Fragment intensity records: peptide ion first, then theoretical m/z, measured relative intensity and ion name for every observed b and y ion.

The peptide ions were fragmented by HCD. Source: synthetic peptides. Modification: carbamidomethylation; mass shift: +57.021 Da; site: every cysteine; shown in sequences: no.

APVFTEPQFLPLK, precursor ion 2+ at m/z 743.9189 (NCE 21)
147.113 11 y1
169.097 30 b2
260.197 1 y2
268.166 59 b3
357.250 90 y3
415.234 46 b4
470.334 17 y4
486.282 1 y8^2+
516.282 24 b5
610.340 9 y10^2+
617.402 4 y5
645.324 63 b6
659.874 16 y11^2+
708.400 63 y12^2+
745.461 2 y6
842.513 100 y7
870.436 3 b8
971.556 35 y8
1017.504 10 b9
1072.604 64 y9
1130.588 40 b10
1219.672 65 y10
1318.741 19 y11
1340.725 5 b12

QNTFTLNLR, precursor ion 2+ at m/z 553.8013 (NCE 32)
175.119 14 y1
243.109 11 b2
258.169 1 y4^2+
288.203 9 y2
308.692 1 y5^2+
344.156 4 b3
382.227 1 y6^2+
402.246 27 y3
491.225 1 b4
515.330 45 y4
616.378 100 y5
763.446 41 y6
864.494 40 y7
932.484 1 b8
978.537 10 y8

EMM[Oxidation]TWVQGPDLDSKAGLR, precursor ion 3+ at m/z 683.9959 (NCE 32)
175.119 18 y1
261.090 7 b2
288.203 2 y2
316.198 9 y6^2+
345.224 12 y3
373.711 4 y7^2+
408.126 9 b3
416.262 22 y4
430.253 19 y8^2+
487.767 5 y9^2+
509.173 4 b4
536.293 29 y10^2+
544.357 7 y5
564.804 100 y11^2+
628.833 27 y12^2+
631.389 35 y6
678.367 61 y13^2+
746.416 37 y7
771.407 25 y14^2+
821.931 13 y15^2+
859.500 19 y8
895.449 5 y16^2+
974.527 10 y9
1071.579 22 y10
1128.601 52 y11
1256.659 8 y12
1355.728 5 y13
1541.807 2 y14

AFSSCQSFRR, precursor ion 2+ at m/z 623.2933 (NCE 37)
175.119 100 y1
219.113 79 b2
306.145 16 b3
470.725 10 y7^2+
514.241 40 y8^2+
587.775 47 y9^2+
1027.474 16 y8

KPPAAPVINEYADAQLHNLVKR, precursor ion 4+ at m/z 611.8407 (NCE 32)
175.119 27 y1
226.155 7 b2
281.671 30 b6^2+
303.214 7 y2
315.208 2 y5^2+
331.205 6 b7^2+
383.738 3 y6^2+
387.747 2 b8^2+
394.245 2 b4
402.282 3 y3
440.280 4 y7^2+
444.769 6 b9^2+
465.282 45 b5
476.597 2 y12^3+
504.309 4 y8^2+
509.290 9 b10^2+
515.366 4 y4
539.828 23 y9^2+
590.822 3 b11^2+
597.341 41 y10^2+
605.984 3 b17^3+
629.409 12 y5
632.860 84 y11^2+
661.403 100 b7
714.391 72 y12^2+
766.468 20 y6
774.487 29 b8
778.913 25 y13^2+
783.402 5 b15^2+
835.934 43 y14^2+
879.552 10 y7
888.530 9 b9
892.476 13 y15^2+
1007.611 4 y8
1017.573 7 b10
1264.712 3 y11

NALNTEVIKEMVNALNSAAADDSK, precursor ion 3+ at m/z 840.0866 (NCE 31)
147.113 15 y1
186.087 77 b2
234.145 40 y2
299.171 91 b3
349.172 29 y3
413.214 15 b4
464.199 28 y4
514.262 9 b5
535.236 43 y5
556.801 17 b10^2+
606.273 54 y6
622.321 6 b11^2+
643.305 7 b6
671.855 5 b12^2+
677.310 43 y7
742.373 11 b7
764.342 59 y8
832.401 11 y16^2+
855.457 16 b8
878.385 100 y9
888.943 8 y17^2+
938.478 8 y18^2+
991.469 50 y10
1053.523 13 y20^2+
1062.506 26 y11
1110.544 19 y21^2+
1112.595 22 b10
1167.086 6 y22^2+
1176.549 34 y12
1243.635 14 b11
1275.618 13 y13
1342.703 9 b12
1406.658 10 y14
1535.701 8 y15
1663.796 9 y16

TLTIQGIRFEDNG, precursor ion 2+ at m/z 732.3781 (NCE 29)
190.082 7 y2
215.139 79 b2
305.109 5 y3
316.187 51 b3
429.271 7 b4
518.246 7 y9^2+
557.329 4 b5
574.788 4 y10^2+
581.220 3 y5
614.351 3 b6
737.321 33 y6
850.405 11 y7
883.536 11 b8
907.427 87 y8
1030.604 4 b9
1035.485 100 y9
1148.569 37 y10
1159.647 12 b10
1249.617 63 y11
1274.674 10 b11

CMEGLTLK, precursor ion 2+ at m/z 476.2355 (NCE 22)
147.113 11 y1
260.197 7 y2
292.078 29 b2
330.700 1 y6^2+
361.245 13 y3
396.220 2 y7^2+
421.121 13 b3
474.329 3 y4
478.142 2 b4
531.350 36 y5
591.227 3 b5
660.393 100 y6
692.274 3 b6
791.433 16 y7
805.358 1 b7

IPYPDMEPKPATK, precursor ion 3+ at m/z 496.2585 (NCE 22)
147.113 1 y1
211.144 8 b2
321.203 12 y6^2+
374.207 4 b3
416.250 4 y4
451.244 14 y8^2+
508.758 1 y9^2+
557.284 58 y10^2+
586.287 7 b5
638.816 48 y11^2+
641.398 8 y6
670.831 2 b12^2+
687.342 100 y12^2+
717.328 3 b6
846.370 6 b7
1113.561 5 y10

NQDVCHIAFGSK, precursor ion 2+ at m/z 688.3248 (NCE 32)
147.113 39 y1
234.145 28 y2
243.109 70 b2
291.166 58 y3
358.136 79 b3
438.235 47 y4
457.204 8 b4
460.226 14 y8^2+
509.272 100 y5
509.761 11 y9^2+
567.274 25 y10^2+
622.356 42 y6
631.303 10 y11^2+
754.294 15 b6
759.415 55 y7
867.378 12 b7
919.445 87 y8
938.415 10 b8
1018.514 45 y9
1085.483 10 b9
1133.541 100 y10

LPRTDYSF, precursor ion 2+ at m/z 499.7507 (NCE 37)
166.086 72 y1
211.144 1 b2
253.118 22 y2
292.164 5 b5^2+
367.245 4 b3
468.293 1 b4
583.320 100 b5
746.383 27 b6
788.357 5 y6
833.415 13 b7
885.410 21 y7

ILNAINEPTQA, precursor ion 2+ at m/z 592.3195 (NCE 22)
218.114 47 y2
227.175 29 b2
319.161 11 y3
341.218 24 b3
412.255 60 b4
416.214 100 y4
525.340 54 b5
545.257 22 y5
639.382 22 b6
659.299 38 y6
768.425 69 b7
772.384 10 y7
957.464 14 y9
966.525 18 b9